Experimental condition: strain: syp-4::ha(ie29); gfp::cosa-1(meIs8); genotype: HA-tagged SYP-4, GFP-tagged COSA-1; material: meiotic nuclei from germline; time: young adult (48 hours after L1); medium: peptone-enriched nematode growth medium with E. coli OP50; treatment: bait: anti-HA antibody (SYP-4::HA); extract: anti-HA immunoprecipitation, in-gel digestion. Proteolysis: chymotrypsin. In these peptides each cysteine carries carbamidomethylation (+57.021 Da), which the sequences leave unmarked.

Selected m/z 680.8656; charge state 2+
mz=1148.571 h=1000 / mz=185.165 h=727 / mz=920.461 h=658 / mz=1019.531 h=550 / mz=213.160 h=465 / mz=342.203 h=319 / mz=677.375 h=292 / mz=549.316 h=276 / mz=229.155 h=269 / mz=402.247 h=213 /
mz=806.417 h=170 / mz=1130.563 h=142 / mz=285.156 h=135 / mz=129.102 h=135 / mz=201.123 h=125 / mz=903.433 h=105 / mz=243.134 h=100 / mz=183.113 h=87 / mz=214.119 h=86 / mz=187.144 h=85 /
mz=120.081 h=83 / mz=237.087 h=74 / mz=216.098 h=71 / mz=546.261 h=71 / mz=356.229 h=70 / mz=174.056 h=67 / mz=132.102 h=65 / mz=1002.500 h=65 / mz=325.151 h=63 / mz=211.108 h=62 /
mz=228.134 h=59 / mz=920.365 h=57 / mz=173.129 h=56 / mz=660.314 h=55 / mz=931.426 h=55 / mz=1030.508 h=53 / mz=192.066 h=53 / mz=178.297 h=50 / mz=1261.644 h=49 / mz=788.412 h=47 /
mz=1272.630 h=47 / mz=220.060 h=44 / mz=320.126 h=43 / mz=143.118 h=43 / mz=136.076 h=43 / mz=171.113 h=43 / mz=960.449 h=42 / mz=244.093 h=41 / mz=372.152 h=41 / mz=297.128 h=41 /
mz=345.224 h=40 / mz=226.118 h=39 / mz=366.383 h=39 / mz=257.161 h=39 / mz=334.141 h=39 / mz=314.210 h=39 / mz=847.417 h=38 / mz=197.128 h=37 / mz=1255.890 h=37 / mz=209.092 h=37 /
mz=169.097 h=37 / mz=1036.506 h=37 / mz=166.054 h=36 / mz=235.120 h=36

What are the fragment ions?
m/z 120.081: imm(F)
m/z 132.102: y1
m/z 171.113: y2-H2O
m/z 185.165: a2
m/z 213.160: b2
m/z 214.119: internal-VN
m/z 216.098: internal-NE-CO
m/z 243.134: internal-IE
m/z 244.093: internal-NE
m/z 314.210: a3
m/z 342.203: b3
m/z 345.224: y3
m/z 372.152: internal-NEQ
m/z 402.247: y4
m/z 549.316: y5
m/z 677.375: y6
m/z 788.412: y7-H2O
m/z 806.417: y7
m/z 903.433: y8-NH3
m/z 920.461: y8
m/z 1002.500: y9-NH3
m/z 1019.531: y9
m/z 1130.563: y10-H2O
m/z 1148.571: y10

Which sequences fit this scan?
VIEVNEQFGRGL
Match confidence: confident

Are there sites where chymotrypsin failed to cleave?
Number missed: 1, directly after F8.

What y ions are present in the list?
y1, y3, y4, y5, y6, y7, y8, y9 and y10.

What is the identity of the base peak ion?
The ion y10 gives the peak at m/z 1148.571; it corresponds to the last 10 residues (EVNEQFGRGL), charge 1+.